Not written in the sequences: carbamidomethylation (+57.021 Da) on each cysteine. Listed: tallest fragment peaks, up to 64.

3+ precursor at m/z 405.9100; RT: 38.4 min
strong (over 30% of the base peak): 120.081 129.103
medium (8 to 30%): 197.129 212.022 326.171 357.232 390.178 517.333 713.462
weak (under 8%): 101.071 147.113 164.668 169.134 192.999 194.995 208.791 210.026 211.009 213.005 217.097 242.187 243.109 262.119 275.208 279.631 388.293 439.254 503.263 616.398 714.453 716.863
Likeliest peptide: FNQLPVELKK (prob. 99%)
Elemental formula: C57H94N14O15
Monoisotopic mass: 1214.7023 Da
Mass error: +4.8 ppm
Share of listed intensity explained: 79%
Cleavages seen: 8 of 9
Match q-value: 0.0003
Species: Homo sapiens
Matched peaks: 101.071 -> immonium Q; 120.081 -> immonium F; 129.103 -> y1-H2O; 147.113 -> y1; 169.134 -> internal PV-CO; 197.129 -> internal PV; 242.187 -> internal LK; 243.109 -> internal NQ; 262.119 -> b2; 275.208 -> y2; 326.171 -> internal PVE; 357.232 -> y6²⁺; 388.293 -> y3; 390.178 -> b3; 439.254 -> internal LPVE; 503.263 -> b4; 517.333 -> y4; 616.398 -> y5; 713.462 -> y6

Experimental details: The sample under study is from Homo sapiens. Sample details: run type: fraction series; material: kidney cortex biopsy, pooled; fraction: gel slice 18. For digestion, trypsin was used. The experiment used Q Exactive HF as its mass spectrometer.